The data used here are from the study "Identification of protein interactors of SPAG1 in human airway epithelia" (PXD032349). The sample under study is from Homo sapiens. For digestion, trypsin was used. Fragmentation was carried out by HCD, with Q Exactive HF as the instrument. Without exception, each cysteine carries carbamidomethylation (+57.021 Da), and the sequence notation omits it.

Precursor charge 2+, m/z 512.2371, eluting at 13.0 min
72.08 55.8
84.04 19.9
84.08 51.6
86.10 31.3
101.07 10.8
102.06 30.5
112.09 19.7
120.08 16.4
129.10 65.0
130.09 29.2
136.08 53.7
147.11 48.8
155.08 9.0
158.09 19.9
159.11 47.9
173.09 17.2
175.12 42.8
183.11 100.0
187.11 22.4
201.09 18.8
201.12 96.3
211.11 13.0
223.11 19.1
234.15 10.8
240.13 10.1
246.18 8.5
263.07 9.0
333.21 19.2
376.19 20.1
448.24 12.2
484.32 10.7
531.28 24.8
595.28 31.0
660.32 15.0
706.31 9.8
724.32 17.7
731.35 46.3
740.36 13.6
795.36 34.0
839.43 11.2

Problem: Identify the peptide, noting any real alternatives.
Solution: EVAEM(ox)DSVK - 0.99

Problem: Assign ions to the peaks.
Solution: immonium V 72.08; immonium E-18 84.04; immonium K-17 84.08; a1 102.06; y1-18 129.10; y1-17 130.09; y1 147.11; a2 201.12; b2-18 211.11; y2 246.18; y3 333.21; y4 448.24; y5-64 531.28; y5 595.28; y6-64 660.32; y6-18 706.31; y6 724.32; y7-64 731.35; y7 795.36

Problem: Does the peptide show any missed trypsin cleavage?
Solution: There are none.